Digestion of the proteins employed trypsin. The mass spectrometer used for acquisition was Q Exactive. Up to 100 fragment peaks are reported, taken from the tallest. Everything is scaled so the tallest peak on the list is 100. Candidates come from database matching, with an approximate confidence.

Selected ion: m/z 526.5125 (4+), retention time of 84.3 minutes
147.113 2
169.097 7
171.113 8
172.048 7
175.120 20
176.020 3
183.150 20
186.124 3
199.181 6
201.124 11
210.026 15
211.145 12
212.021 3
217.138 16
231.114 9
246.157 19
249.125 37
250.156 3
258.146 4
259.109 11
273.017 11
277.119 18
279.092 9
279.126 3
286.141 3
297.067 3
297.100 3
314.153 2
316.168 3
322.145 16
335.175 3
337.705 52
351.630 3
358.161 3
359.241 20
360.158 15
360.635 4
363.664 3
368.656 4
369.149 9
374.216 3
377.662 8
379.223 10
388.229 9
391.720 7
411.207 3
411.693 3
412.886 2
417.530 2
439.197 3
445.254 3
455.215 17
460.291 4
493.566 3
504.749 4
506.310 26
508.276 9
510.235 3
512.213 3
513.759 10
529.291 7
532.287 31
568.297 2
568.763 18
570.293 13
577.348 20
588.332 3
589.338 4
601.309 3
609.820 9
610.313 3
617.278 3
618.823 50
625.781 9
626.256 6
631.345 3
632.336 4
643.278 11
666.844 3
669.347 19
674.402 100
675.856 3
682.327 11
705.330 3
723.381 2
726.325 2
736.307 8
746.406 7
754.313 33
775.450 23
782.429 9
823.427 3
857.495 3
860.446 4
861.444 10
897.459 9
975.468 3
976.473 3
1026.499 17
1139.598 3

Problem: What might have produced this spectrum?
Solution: {"TGDHTNQLPLEDLHSAAGAR": "near certain, 99%"}

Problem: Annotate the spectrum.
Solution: 175.120 y1; 246.157 y2; 335.175 y7^2+; 358.161 internal LED; 368.656 b7-18^2+; 369.149 b7-17^2+; 374.216 y4; 377.662 b7^2+; 391.720 y8^2+; 412.886 y12^3+; 445.254 y5; 455.215 internal PLED; 504.749 y10-18^2+; 512.213 b5; 513.759 y10^2+; 532.287 y6; 568.297 internal PLEDL; 570.293 y11^2+; 609.820 y12-18^2+; 610.313 y12-17^2+; 618.823 y12^2+; 626.256 b6; 666.844 y13-17^2+; 669.347 y7; 726.325 a7; 736.307 b7-18; 754.313 b7; 782.429 y8; 897.459 y9; 1026.499 y10; 1139.598 y11